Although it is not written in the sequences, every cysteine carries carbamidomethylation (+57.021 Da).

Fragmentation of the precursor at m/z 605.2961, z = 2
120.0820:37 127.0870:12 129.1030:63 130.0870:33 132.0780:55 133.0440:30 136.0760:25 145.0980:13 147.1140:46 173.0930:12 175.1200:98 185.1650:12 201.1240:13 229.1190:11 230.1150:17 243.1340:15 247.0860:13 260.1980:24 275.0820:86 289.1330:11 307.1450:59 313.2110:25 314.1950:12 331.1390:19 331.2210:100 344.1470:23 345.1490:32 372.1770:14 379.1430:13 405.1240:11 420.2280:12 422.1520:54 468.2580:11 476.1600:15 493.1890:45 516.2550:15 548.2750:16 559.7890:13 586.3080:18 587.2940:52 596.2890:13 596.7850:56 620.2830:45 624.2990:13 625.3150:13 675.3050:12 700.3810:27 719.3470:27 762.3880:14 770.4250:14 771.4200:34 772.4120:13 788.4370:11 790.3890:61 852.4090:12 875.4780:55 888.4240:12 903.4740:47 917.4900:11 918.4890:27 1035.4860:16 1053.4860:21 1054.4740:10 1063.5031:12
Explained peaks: 175.1200: y_1+, 331.2210: y_2+, 788.4370: y_7+, 468.2580: y_8++, 548.2750: y_9++, 275.0820: b_2+, 422.1520: b_3+, 493.1890: b_4+, 313.2110: y_2-H2O+, 314.1950: y_2-NH3+, 516.2550: y_4-NH3+, 586.3080: y_5-H2O+, 587.2940: y_5-NH3+, 700.3810: y_6-NH3+, 770.4250: y_7-H2O+, 771.4200: y_7-NH3+, 918.4890: y_8-NH3+, 405.1240: b_3-NH3+, 476.1600: b_4-NH3+, 247.0860: a_2+, 596.2890: prec-H2O++, 596.7850: prec-NH3++, 379.1430: int CFA, 120.0820: Imm-F, 133.0440: Imm-C(cam)
Possible peptides: {"NCFAIASDRR": 0.99}
Elemental formula: C49H80N18O16S | Mass error: +4.6 ppm | Bonds covered: 6 of 9 | Measured neutral mass: 1208.578 Da | Order taken from the database: I5-D8

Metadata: The sample under study is from Arabidopsis thaliana. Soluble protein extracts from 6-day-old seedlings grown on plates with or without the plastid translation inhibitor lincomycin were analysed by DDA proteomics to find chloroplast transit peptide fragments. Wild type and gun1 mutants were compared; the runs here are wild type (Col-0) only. The sample: strain: Col-0; genotype: wild type; material: seedlings (cotyledons); treatment: lincomycin; time: 6 days after sowing; extract: soluble protein fraction. The peptides result from digestion with trypsin. Instrument used: Q Exactive.